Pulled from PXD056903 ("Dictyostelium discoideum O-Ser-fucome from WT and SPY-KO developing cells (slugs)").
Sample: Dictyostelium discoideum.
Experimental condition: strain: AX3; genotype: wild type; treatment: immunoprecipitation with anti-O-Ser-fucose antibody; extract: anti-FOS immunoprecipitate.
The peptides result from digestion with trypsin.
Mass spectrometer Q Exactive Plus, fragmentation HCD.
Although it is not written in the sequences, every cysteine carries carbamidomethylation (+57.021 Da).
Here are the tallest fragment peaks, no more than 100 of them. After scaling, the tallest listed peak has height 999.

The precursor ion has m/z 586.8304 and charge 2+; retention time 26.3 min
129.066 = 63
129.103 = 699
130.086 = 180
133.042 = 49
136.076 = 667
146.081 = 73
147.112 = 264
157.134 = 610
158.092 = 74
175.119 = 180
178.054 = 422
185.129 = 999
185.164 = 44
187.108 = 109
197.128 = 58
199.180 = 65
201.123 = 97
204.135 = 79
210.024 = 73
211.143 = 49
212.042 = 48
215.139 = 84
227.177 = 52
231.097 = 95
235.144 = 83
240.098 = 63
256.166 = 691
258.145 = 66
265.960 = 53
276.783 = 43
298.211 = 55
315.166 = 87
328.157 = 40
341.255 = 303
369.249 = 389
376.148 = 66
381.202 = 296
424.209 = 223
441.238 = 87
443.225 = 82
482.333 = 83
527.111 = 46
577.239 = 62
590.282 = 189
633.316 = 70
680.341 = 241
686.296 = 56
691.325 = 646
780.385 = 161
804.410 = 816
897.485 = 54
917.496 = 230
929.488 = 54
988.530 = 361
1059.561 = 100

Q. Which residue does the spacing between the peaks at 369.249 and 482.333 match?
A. A difference of 113.084 is observed; it matches leucine or isoleucine (L/I), residue mass 113.084.

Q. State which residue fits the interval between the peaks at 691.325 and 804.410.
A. gap=113.085; residue=leucine or isoleucine (L/I); residue mass=113.084

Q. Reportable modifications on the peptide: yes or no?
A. No modifications to list.

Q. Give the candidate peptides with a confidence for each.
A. IAAIITEEQGK, 0.99

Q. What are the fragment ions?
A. 129.103 (y1-H2O), 130.086 (y1-NH3), 147.112 (y1), 157.134 (a2), 185.129 (b2), 187.108 (y2-NH3), 197.128 (IT-H2O internal), 199.180 (II-CO internal), 204.135 (y2), 215.139 (IT internal), 227.177 (II internal), 231.097 (TE internal), 256.166 (b3), 298.211 (AII internal), 315.166 (y3-NH3), 341.255 (a4), 369.249 (b4), 443.225 (y4-H2O), 482.333 (b5), 590.282 (y5), 691.325 (y6), 804.410 (y7), 917.496 (y8), 988.530 (y9), 1059.561 (y10)

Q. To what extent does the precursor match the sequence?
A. Error +1.2 ppm vs. calculated m/z 586.8297.